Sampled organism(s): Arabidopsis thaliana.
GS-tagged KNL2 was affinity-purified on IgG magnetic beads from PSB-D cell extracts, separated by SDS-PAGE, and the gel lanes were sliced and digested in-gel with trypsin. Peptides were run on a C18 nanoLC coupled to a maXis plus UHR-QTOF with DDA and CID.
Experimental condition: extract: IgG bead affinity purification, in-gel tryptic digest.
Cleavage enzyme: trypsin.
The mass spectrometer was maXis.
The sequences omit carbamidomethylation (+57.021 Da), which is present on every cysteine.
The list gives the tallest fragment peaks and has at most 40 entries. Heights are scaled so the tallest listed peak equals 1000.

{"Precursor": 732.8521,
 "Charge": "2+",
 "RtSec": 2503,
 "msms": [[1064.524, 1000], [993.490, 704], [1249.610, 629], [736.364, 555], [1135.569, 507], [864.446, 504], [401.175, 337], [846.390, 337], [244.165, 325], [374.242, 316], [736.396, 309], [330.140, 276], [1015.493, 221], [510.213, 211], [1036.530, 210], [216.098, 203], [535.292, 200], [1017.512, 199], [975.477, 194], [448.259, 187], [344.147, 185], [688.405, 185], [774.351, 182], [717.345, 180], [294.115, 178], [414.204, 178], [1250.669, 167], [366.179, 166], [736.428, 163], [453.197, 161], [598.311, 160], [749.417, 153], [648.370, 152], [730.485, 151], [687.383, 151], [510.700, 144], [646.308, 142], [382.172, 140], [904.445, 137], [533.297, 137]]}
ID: SQNAAEDTLSGMLK 0.99
Mods: none | Formula: C59H101N17O24S | Precursor error: -2.0 ppm | Matched intensity: 47% | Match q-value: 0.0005 | Measured neutral mass: 1463.690 Da | Order not shown by the fragments: S1-Q2, G11-K14
Fragment ions:
y10+	1064.524
y9+	993.490
y12+	1249.610
y11+	1135.569
y8+	864.446
b4+	401.175
b3+	330.140
b2+	216.098
y5+	535.292
y9-H2O+	975.477
y4+	448.259
y7+	749.417
y6+	648.370